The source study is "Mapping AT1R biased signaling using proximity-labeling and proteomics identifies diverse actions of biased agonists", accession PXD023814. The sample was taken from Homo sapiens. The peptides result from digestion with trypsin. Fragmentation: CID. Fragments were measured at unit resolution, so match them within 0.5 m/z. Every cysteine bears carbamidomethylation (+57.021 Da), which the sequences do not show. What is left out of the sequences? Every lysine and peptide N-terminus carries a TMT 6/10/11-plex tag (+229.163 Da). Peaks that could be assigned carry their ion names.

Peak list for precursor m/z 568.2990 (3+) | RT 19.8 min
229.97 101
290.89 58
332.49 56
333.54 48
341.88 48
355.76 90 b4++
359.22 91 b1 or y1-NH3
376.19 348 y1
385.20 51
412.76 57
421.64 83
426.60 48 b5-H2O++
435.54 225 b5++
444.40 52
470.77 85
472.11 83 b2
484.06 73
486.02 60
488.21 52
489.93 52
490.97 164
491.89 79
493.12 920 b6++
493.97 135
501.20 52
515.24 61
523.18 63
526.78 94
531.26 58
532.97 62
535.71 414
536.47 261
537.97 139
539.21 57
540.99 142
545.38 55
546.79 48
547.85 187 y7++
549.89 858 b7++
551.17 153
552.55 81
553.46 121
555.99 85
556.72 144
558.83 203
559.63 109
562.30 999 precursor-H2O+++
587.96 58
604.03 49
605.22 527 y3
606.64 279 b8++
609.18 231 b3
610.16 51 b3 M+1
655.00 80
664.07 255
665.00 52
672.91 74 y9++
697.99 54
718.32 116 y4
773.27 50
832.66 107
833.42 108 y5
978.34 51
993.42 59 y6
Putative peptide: ELHTCDINDK - high
Calculated monoisotopic mass: 1701.8762 Da; Bond coverage: 9 of 9; From protein: DBH-like monooxygenase protein 1 (MOXD1, Q6UVY6); Location: 125-134; Protein's organism: Homo sapiens; Observed mass: 1701.875 Da; Stretches of unproven order: none